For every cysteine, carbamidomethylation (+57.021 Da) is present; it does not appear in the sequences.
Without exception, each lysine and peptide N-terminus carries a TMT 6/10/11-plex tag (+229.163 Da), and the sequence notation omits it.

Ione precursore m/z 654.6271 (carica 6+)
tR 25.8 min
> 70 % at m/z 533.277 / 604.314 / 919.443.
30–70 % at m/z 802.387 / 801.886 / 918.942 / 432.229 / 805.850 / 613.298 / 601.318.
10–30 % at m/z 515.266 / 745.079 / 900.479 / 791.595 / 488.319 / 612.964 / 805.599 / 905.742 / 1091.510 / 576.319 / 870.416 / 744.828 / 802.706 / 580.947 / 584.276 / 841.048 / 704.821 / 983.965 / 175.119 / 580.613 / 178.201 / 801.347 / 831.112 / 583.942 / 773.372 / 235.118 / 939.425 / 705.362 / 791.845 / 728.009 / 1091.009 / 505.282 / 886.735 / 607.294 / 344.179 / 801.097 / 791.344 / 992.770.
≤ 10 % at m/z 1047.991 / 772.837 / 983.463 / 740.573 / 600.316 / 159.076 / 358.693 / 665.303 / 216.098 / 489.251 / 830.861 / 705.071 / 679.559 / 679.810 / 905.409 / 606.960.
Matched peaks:
175.119	y1
488.319	y4
900.479	y8
773.372	y13++
801.886	y14++
870.416	y15++
580.613	y15+++
918.942	y16++
612.964	y16+++
983.463	y17++
1091.009	y19++
905.409	y24+++
432.229	b2
533.277	b3
604.314	b4
705.362	b5
515.266	b3-H2O
505.282	a3
576.319	a4
159.076	internal TG
216.098	internal SQ
235.118	internal PH
580.947	y15+++ isotope
613.298	y16+++ isotope
802.387	y14++ isotope
905.742	y24+++ isotope
919.443	y16++ isotope
983.965	y17++ isotope
1091.510	y19++ isotope
Best candidate: SDTATGGECTGHDSHSQEPHGCSNQRPAEDLTVR (90%)
Calculated monoisotopic mass: 3921.7194 Da; Share of listed intensity explained: 64%; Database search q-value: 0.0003; Protein match: UBX domain-containing protein 4 (Ubxn4, Q8VCH8); Species: Mus musculus; Measured neutral mass: 3921.719 Da; Order taken from the database: S1-D2, G6-T10, G11-H15, S16-Q17, C22-R26, P27-D30, L31-V33

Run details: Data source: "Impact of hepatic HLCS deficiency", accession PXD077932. The material is from Mus musculus. Experimental condition: run type: fraction series; material: liver; genotype: Hlcs floxed; time: 24 h fasted; tmt mix: eGFP-injected control and iCre-injected Hlcs liver knockout; fraction: 17. Proteolysis was carried out with trypsin. The spectra come from Orbitrap Fusion Lumos, and fragmentation was by HCD.